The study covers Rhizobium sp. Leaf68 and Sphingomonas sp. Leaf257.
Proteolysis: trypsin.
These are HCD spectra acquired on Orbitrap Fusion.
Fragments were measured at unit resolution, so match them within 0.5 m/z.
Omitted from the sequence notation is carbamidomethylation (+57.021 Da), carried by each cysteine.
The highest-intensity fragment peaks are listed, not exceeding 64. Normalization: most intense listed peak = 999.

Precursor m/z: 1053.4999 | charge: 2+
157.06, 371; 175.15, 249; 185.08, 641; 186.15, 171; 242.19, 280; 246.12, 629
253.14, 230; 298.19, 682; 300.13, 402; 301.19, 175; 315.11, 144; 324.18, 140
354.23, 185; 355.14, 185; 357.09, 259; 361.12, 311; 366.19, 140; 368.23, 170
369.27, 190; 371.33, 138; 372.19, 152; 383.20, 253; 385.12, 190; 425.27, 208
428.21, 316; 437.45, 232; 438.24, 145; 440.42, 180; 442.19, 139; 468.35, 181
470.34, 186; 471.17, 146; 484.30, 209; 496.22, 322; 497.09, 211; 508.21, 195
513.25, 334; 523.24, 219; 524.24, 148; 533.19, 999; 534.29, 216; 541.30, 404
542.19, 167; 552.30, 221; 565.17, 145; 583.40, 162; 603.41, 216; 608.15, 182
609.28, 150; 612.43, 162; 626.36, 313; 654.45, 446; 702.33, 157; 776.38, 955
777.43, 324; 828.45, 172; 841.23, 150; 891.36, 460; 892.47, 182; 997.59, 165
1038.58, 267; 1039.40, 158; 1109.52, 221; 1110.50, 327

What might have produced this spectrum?
ALLADGIASNAAFDGWGDDAR, probability 0.99

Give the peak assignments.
[(157.06, "a2 or y1-H2O"), (175.15, "y1"), (185.08, "b2"), (246.12, "y2"), (298.19, "b3"), (361.12, "y3"), (369.27, "b4"), (484.30, "b5"), (523.24, "b6-H2O"), (533.19, "y5"), (534.29, "y5 isotope"), (541.30, "b6"), (542.19, "b6 isotope"), (626.36, "a7"), (654.45, "b7"), (702.33, "y6-NH3"), (776.38, "y7"), (777.43, "y7 isotope"), (891.36, "y8"), (892.47, "y8 isotope"), (997.59, "b11"), (1038.58, "y9"), (1039.40, "y9 isotope"), (1109.52, "y10")]